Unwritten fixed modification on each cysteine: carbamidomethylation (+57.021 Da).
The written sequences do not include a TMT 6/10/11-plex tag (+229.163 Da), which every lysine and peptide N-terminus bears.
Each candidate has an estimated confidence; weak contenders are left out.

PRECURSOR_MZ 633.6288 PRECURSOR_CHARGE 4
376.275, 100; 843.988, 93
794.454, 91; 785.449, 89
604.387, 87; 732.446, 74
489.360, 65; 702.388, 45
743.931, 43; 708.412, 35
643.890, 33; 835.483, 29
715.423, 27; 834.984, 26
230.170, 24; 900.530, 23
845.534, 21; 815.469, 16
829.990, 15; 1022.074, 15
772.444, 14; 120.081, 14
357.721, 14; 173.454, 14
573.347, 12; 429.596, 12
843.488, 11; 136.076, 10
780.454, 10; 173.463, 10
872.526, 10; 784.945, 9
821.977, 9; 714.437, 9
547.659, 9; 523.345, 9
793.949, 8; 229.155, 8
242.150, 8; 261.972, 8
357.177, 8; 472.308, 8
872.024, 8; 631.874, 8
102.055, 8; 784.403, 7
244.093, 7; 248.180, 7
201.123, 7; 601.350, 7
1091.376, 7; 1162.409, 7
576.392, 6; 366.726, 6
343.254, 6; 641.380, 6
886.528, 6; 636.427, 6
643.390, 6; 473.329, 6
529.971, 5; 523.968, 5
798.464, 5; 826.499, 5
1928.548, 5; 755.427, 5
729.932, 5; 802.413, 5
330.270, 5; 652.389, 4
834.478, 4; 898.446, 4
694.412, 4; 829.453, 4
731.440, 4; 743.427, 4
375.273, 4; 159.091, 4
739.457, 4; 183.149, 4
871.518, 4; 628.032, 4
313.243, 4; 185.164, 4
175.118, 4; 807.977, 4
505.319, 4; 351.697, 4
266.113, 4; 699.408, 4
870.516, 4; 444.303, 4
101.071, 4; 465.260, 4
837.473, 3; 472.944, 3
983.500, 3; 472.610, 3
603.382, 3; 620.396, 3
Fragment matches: 376.275 [y1 +K], 489.360 [y2 +L], 604.387 [y3 +D], 732.446 [y4 +Q], 366.726 [y4 2+], 845.534 [y5 +I], 343.254 [b1 +L], 444.303 [b2 +T], 573.347 [b3 +E], 702.388 [b4 +E], 815.469 [b5 +L], 643.890 [b7 2+ +NK], 708.412 [b8 2+ +E], 743.931 [b9 2+ +A], 794.454 [b10 2+ +T], 843.988 [b11 2+ +V], 900.530 [b12 2+ +I], 1022.074 [b14 2+ +QD], 714.437 [y4-H2O], 715.423 [y4-NH3], 357.721 [y4-H2O 2+], 699.408 [b8-H2O 2+], 785.449 [b10-H2O 2+], 834.984 [b11-H2O 2+], 201.123 [TV internal], 242.150 [IQ internal], 244.093 [QD internal], 357.177 [ELN internal], 472.308 [NK internal], 601.350 [NKE internal], 101.071 [imm(Q)], 102.055 [imm(E)], 230.170 [tag ion], 835.483 [b11-H2O 2+ 13C]
Candidates, best first: {"LTEELNKEATVIQDLK": "almost certain"}
Mods: only the fixed ones; Formula: C104[13C]12H198N23[15N]3O35; Calculated mass: 2530.4827 Da; Bonds covered: 14 of 15; Species: Homo sapiens; Observed mass: 2530.486 Da; Order not shown by the fragments: N6-K7

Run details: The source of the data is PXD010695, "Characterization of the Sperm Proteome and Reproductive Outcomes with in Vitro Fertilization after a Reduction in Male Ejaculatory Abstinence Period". The analysed material came from Homo sapiens. Recorded for this sample: material: sperm from semen; clinical group: normal. The digest was prepared with trypsin. Acquisition: HCD on Orbitrap Fusion.